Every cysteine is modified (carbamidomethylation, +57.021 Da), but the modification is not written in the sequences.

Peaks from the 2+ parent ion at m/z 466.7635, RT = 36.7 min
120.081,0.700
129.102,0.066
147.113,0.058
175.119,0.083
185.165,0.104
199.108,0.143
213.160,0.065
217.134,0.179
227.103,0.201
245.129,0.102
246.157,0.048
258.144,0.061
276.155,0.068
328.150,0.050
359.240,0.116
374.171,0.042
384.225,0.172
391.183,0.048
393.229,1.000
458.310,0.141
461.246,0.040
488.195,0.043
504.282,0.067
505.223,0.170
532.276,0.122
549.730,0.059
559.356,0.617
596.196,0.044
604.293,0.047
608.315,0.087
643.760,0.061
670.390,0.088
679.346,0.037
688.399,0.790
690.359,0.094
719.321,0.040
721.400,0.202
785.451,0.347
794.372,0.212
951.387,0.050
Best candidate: FPETVLAR
Match confidence: very strong, 99%
Molecular formula: C43H69N11O12; From protein: ADP-ribosyl cyclase/cyclic ADP-ribose hydrolase 1 (CD38, P28907); Protein's organism: Homo sapiens; Neutral mass: 931.512 Da; Order not fixed by the main ion series: none
Peak labels:
120.081 → Imm-F
175.119 → y1
185.165 → VL-CO internal
199.108 → PE-CO internal
213.160 → VL internal
217.134 → a2
227.103 → PE internal
245.129 → b2
246.157 → y2
328.150 → PET internal
359.240 → y3
374.171 → b3
384.225 → y7-H2O++
393.229 → y7++
458.310 → y4
559.356 → y5
670.390 → y6-H2O
688.399 → y6
785.451 → y7

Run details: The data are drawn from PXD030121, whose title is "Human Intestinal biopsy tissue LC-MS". Species of origin: Homo sapiens. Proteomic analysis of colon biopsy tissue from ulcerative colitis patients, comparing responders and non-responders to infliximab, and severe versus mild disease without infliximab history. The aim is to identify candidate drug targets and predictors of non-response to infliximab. Recorded for this sample: material: colon biopsy tissue; clinical group: severe ulcerative colitis; treatment: none (no infliximab history). The proteins had been digested by trypsin. Precursors were fragmented using HCD; instrument: Orbitrap Exploris 480.